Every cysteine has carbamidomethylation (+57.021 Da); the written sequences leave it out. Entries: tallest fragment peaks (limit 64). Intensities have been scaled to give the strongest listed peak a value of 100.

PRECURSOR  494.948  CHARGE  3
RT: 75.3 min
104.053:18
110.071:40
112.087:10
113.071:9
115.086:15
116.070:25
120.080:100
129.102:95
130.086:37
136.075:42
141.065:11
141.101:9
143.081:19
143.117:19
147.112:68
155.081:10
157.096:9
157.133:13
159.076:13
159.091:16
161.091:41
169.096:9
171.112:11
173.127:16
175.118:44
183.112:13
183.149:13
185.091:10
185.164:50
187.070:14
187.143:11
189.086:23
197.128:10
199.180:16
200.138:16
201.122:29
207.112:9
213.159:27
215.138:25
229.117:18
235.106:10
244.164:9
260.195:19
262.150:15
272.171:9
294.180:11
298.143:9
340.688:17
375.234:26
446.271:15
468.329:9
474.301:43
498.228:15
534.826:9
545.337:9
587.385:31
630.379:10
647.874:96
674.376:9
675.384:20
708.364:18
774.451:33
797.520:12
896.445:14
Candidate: TSPERDPLIVLSR [very strong, 99%]
Formula: C64H111N19O21 | Matched intensity: 27% | Bond coverage: 8 of 12 | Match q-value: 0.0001 | Protein: Protein O-glucosyltransferase 1 (POGLUT1, A0A671UGS6) | Organism: Sparus aurata | Residues the ladder does not order: T1-S2, P3-E4, R5-D6, P7-L8
Labelled peaks: imm R-NH3 = 112.087, a2 = 161.091, y1 = 175.118, b2 = 189.086, y2 = 262.150, y3 = 375.234, y4 = 474.301, int(PERD) = 498.228, y9^2+ = 534.826, y5 = 587.385, y11^2+ = 647.874, int(PERDPL) = 708.364, y7 = 797.520, b8 = 896.445

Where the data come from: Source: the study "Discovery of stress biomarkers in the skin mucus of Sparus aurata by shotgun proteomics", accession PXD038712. The sample was prepared from Sparus aurata. Recorded for this sample: material: skin mucus; treatment: hypoxia. Protease for the digest: trypsin. Instrument used: Q Exactive.